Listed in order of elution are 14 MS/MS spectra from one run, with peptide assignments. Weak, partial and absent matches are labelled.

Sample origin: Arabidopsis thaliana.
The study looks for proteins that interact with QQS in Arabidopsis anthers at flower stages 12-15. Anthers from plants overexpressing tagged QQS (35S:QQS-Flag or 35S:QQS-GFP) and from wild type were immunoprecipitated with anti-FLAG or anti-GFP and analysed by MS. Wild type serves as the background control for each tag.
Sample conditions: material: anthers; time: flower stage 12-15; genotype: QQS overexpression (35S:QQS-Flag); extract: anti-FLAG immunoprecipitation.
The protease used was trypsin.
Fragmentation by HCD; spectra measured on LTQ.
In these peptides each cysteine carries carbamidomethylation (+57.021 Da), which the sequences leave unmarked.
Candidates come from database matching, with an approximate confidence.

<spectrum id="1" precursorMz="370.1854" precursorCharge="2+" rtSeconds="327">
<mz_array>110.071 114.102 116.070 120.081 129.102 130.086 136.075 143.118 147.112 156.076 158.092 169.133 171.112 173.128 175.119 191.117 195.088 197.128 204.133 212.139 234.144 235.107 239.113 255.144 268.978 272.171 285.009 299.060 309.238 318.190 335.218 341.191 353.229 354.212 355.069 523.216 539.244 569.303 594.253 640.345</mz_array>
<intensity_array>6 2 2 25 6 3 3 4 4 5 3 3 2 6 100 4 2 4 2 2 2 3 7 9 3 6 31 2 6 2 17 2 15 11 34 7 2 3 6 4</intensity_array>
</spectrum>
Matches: {"TVYGDGK": "low"}
Labelled peaks: [(173.128, "a2"), (129.102, "y1-H2O"), (147.112, "y1"), (136.075, "imm. Y"), (130.086, "y1-NH3"), (204.133, "y2"), (539.244, "y5")]

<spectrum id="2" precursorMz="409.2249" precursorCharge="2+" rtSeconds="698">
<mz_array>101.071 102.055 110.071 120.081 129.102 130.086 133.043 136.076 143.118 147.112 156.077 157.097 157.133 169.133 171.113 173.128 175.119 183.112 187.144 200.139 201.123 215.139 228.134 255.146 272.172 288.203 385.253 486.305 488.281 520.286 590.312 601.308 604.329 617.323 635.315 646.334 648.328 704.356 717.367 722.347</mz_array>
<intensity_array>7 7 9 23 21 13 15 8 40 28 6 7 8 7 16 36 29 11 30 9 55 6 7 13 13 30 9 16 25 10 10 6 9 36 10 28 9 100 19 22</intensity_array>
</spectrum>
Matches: {"VACTLPR isolated at M+1": "high"}
Intensity explained: 26%; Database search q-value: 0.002; Order not fixed by the main ion series: none
Labelled peaks: [(143.118, "a2"), (175.119, "y1"), (646.334, "y5"), (717.367, "y6"), (486.305, "y4"), (171.113, "b2"), (133.043, "imm. C(cam)"), (272.172, "y2"), (255.146, "y2-NH3"), (385.253, "y3")]

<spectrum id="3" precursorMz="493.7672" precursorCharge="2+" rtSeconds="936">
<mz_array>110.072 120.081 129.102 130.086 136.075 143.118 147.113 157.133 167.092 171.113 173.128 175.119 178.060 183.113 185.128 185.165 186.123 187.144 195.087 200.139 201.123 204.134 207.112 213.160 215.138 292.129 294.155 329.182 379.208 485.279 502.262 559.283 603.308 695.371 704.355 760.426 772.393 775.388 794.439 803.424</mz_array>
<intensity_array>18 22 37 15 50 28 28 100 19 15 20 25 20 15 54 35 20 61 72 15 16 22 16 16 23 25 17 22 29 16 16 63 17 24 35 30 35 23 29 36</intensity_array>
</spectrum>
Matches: {"TLNVPEASR": "fairly high"}
Intensity explained: 19%; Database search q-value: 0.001; Termini: one end was not made by the enzyme; Order not fixed by the main ion series: T1-L2, P5-S8
Labelled peaks: [(559.283, "y5"), (187.144, "a2"), (772.393, "y7"), (175.119, "y1"), (215.138, "b2"), (329.182, "b3")]

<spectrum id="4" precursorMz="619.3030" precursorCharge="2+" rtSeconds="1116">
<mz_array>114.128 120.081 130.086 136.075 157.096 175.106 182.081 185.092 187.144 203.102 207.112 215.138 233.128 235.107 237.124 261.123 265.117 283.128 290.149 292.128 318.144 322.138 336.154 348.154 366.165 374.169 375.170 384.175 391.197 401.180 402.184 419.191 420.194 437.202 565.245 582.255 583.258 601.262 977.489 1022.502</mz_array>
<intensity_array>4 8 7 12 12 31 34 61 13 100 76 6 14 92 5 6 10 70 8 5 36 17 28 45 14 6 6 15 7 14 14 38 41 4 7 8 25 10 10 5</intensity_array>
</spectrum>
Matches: none found

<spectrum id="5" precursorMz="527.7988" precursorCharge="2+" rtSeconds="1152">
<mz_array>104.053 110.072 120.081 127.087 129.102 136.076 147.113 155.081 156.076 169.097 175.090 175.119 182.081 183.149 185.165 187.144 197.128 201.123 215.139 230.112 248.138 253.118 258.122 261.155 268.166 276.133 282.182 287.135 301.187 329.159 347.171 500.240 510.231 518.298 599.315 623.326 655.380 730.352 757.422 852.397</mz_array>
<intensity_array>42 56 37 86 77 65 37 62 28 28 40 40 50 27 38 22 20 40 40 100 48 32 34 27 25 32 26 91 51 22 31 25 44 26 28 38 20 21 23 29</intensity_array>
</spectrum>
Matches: {"KIENVAIGPN": "low", "PVDPKEKNK": "very low"}
Labelled peaks (best match): [(230.112, "y2"), (287.135, "y3"), (655.380, "b6")]

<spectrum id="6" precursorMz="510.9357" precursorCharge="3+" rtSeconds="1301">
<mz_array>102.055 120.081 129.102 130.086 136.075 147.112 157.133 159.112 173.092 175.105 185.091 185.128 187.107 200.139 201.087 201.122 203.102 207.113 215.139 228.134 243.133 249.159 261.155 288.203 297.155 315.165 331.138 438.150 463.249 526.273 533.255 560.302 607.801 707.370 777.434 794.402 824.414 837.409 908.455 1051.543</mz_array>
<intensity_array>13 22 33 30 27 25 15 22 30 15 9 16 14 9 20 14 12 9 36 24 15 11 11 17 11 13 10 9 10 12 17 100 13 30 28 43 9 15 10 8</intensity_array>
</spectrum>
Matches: {"TTLYGAVYKPDSSK isolated at M+1": "fairly high"}
Intensity explained: 30%; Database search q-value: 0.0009; Order not fixed by the main ion series: G5-V7, Y8-K9, P10-S13
Labelled peaks: [(129.102, "y1-H2O"), (130.086, "y1-NH3"), (136.075, "imm. Y"), (147.112, "y1"), (228.134, "int(GAV)"), (533.255, "y5"), (175.105, "a2"), (607.801, "y11^2"), (203.102, "b2"), (526.273, "y10^2"), (185.091, "b2-H2O"), (824.414, "y7"), (1051.543, "y10")]

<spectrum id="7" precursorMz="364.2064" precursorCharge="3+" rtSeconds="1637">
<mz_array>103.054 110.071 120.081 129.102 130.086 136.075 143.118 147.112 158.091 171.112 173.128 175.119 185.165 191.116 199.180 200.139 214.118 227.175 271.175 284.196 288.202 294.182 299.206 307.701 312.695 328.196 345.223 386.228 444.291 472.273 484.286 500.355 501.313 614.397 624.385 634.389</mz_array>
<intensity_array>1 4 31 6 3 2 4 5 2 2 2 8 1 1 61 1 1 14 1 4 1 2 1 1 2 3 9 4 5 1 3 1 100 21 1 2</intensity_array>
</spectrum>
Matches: {"FATHGGILFK": "fairly high"}
Intensity explained: 19%; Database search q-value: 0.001; Termini: one end was not made by the enzyme; Order not fixed by the main ion series: A2-T3, G5-L8
Labelled peaks: [(120.081, "imm. F"), (129.102, "y1-H2O"), (147.112, "y1"), (386.228, "y7^2"), (110.071, "imm. H"), (130.086, "y1-NH3"), (294.182, "y2"), (634.389, "y6"), (191.116, "a2"), (472.273, "y9^2")]

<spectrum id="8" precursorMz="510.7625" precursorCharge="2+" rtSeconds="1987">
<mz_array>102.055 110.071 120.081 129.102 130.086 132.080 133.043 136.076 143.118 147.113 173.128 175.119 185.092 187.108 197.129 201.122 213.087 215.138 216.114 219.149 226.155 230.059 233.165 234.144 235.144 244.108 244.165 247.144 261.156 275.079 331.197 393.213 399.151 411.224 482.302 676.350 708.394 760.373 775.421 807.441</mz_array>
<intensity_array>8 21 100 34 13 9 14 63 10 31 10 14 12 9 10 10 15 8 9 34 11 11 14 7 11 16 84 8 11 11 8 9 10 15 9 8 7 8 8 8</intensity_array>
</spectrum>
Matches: {"CNFELIPK": "low"}
Labelled peaks: [(120.081, "imm. F"), (244.165, "y2"), (129.102, "y1-H2O"), (147.113, "y1"), (133.043, "a1"), (130.086, "y1-NH3"), (226.155, "y2-H2O"), (275.079, "b2"), (102.055, "imm. E")]

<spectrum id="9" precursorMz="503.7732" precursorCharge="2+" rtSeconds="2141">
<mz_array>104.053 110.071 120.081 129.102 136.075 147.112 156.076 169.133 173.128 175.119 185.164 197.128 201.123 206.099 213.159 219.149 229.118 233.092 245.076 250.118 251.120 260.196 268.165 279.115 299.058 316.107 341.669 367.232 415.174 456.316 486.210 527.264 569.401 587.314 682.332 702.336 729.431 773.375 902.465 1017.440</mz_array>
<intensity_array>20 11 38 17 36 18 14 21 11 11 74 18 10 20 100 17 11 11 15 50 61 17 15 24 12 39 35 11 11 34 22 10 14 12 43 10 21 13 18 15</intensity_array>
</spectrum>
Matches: {"NYCLPVLK": "fairly high"}
Intensity explained: 22%; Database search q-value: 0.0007; Termini: one end was not made by the enzyme; Order not fixed by the main ion series: N1-Y2, P5-V6
Labelled peaks: [(250.118, "a2"), (136.075, "imm. Y"), (456.316, "y4"), (729.431, "y6"), (147.112, "y1"), (260.196, "y2"), (129.102, "y1-H2O"), (569.401, "y5")]

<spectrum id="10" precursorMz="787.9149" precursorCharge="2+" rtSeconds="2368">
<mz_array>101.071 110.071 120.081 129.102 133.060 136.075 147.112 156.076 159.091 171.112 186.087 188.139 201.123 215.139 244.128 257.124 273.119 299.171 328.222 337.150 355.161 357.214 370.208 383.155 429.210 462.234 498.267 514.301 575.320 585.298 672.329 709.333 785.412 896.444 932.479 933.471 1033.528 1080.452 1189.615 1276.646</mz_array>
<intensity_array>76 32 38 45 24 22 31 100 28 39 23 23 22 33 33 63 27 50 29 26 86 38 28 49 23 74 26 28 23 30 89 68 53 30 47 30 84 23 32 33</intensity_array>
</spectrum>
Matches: {"IGQSGVTFISSGALTH": "high"}
Intensity explained: 58%; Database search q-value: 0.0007; Termini: one end was not made by the enzyme; Order not fixed by the main ion series: I1-G2, G5-V6, G12-A13
Labelled peaks: [(156.076, "y1"), (672.329, "y7"), (1033.528, "y10"), (101.071, "imm. Q"), (257.124, "y2"), (785.412, "y8"), (299.171, "b3"), (932.479, "y9"), (171.112, "b2"), (120.081, "imm. F"), (1276.646, "y13"), (215.139, "int(LT)"), (244.128, "int(SGV)"), (110.071, "imm. H"), (1189.615, "y12"), (585.298, "y6"), (370.208, "y3"), (273.119, "int(GQS)"), (498.267, "y5"), (186.087, "int(GQ)"), (201.123, "int(VT)")]

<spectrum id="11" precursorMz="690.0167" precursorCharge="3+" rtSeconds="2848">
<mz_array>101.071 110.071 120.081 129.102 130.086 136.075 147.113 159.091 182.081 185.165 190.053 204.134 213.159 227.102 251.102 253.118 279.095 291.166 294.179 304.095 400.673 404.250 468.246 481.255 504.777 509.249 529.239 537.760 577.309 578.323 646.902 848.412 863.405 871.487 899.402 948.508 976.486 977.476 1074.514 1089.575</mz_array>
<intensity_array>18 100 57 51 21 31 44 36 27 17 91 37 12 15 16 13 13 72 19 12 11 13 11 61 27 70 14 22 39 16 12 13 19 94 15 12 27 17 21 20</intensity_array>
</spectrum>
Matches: {"DYIHVVDLADGHICALQK isolated at M+1": "low"}
Labelled peaks: [(110.071, "imm. H"), (129.102, "y1-H2O"), (147.113, "y1"), (136.075, "imm. Y"), (130.086, "y1-NH3"), (101.071, "imm. Q"), (251.102, "a2"), (529.239, "b4"), (279.095, "b2")]

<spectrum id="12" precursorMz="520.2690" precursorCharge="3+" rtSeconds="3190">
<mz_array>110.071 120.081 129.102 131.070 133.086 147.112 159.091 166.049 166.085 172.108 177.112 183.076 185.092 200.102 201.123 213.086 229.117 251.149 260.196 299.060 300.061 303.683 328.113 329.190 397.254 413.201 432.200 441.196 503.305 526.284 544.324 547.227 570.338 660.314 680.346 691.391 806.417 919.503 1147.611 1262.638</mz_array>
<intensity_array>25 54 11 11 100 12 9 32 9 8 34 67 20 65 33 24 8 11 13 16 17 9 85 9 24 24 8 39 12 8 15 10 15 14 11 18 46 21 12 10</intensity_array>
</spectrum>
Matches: {"AQPDDLIDFFHLK": "high"}
Intensity explained: 67%; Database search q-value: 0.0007; Termini: one end was not made by the enzyme; Order not fixed by the main ion series: A1-Q2, D5-L6
Labelled peaks: [(328.113, "int(PDD)"), (183.076, "b2-NH3"), (200.102, "b2"), (120.081, "imm. F"), (806.417, "y6"), (441.196, "int(PDDL)"), (201.123, "int(DL-CO)"), (110.071, "imm. H"), (397.254, "y3"), (213.086, "int(PD)"), (919.503, "y7"), (185.092, "int(PD-CO)"), (691.391, "y5"), (544.324, "y4"), (260.196, "y2"), (147.112, "y1"), (1147.611, "y9"), (251.149, "int(HL)"), (680.346, "y11^2"), (129.102, "y1-H2O"), (1262.638, "y10"), (547.227, "int(DFFH)"), (172.108, "a2"), (432.200, "int(FFH)"), (229.117, "int(DL)")]

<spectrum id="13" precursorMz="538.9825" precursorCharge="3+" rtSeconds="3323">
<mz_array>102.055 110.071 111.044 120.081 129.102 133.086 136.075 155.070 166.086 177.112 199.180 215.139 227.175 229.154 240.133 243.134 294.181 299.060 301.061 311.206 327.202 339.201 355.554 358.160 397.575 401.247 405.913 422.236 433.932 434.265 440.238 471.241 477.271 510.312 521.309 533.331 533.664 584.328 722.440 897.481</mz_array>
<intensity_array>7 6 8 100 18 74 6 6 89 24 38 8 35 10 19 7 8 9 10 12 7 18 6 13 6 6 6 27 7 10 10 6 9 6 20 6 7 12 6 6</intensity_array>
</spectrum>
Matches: {"LLIEDLAELKPTIF": "fairly high"}
Intensity explained: 49%; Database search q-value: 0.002; Termini: one end was not made by the enzyme; Order not fixed by the main ion series: I3-D5, L6-K10, P11-I13
Labelled peaks: [(120.081, "imm. F"), (166.086, "y1"), (199.180, "a2"), (227.175, "b2"), (358.160, "int(IED)"), (584.328, "b5"), (477.271, "y4"), (215.139, "int(TI)"), (294.181, "y5-H2O^2"), (327.202, "int(KPT)"), (102.055, "imm. E"), (243.134, "int(IE)"), (471.241, "int(LIED)")]

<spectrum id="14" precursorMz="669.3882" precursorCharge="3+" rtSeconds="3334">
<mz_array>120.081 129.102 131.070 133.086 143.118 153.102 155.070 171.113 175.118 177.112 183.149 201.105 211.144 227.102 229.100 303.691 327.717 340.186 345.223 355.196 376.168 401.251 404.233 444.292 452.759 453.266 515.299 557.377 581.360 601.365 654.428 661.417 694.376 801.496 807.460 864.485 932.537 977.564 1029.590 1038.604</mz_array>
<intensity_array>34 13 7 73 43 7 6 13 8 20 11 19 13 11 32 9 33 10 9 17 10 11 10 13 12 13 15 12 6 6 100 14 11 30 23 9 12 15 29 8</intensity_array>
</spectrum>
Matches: {"GLPEKPLELPMFPLVLGR": "high"}
Intensity explained: 72%; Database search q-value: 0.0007; Termini: one end was not made by the enzyme; Order not fixed by the main ion series: G1-L2, P3-E8, L16-G17
Labelled peaks: [(654.428, "y6"), (143.118, "a2"), (120.081, "imm. F"), (327.717, "y6^2"), (229.100, "int(PM)"), (801.496, "y7"), (1029.590, "y9"), (201.105, "int(PM-CO)"), (355.196, "int(PEK)"), (515.299, "y9^2"), (977.564, "b9"), (444.292, "y4"), (453.266, "int(PLEL)"), (211.144, "int(LP)"), (171.113, "b2"), (557.377, "y5"), (932.537, "y8"), (227.102, "int(PE)"), (183.149, "int(LP-CO)"), (401.251, "y7^2"), (694.376, "int(PEKPLE)"), (376.168, "int(PMF)"), (340.186, "int(LPE)"), (864.485, "b8"), (345.223, "y3"), (175.118, "y1"), (153.102, "b2-H2O")]